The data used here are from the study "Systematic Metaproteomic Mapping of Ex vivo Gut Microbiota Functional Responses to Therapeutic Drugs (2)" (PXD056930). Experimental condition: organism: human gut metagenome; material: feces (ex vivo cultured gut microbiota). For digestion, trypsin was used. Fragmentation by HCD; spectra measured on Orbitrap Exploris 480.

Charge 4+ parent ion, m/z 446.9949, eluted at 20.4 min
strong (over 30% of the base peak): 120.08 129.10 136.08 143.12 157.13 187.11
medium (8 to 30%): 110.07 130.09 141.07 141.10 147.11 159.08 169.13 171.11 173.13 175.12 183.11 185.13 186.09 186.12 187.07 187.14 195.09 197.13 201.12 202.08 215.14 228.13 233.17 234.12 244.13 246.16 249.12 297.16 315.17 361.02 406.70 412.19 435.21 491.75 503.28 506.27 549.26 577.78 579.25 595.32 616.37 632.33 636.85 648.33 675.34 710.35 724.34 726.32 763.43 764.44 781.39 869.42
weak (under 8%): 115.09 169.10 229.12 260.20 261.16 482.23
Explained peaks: 175.12 is y1, 246.16 is y2, 636.85 is y12++, 159.08 is a2, 549.26 is y5, 648.33 is y6, 187.07 is b2
Candidate: ADLNVPVKDGKVTSDAR, strong, 90%
Mods: none; Elemental formula: C75H129N23O27; Matched intensity: 10%; Cleavages seen: 6 of 16; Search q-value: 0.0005; Observed mass: 1783.950 Da